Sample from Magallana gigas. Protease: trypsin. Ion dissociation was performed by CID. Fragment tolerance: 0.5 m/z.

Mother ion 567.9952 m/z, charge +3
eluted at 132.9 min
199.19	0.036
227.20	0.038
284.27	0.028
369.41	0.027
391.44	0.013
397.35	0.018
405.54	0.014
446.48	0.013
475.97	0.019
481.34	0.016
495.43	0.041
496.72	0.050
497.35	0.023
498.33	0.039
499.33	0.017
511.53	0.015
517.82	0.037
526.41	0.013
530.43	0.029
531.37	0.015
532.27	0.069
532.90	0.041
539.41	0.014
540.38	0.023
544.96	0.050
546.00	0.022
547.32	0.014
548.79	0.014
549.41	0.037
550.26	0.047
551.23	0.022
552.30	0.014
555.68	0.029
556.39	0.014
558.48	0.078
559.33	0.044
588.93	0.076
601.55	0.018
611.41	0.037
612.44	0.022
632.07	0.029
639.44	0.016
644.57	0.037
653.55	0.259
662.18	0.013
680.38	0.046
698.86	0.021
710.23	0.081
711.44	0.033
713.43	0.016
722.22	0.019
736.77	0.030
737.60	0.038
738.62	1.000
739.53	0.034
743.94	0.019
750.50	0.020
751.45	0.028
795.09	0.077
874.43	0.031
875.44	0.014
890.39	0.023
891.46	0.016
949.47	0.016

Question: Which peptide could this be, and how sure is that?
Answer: ILGIELAPLHIPMER
Conf.: 0.99

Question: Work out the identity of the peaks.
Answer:
mz,ion
738.62,y13^2
653.55,y11^2
710.23,y12^2 or b7
795.09,y14^2
588.93,y10^2
496.72,y8^2
227.20,b2
284.27,b3

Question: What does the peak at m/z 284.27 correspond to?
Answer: m/z 284.27 is labelled b3, which refers to the first 3 residues (ILG), charge 1+.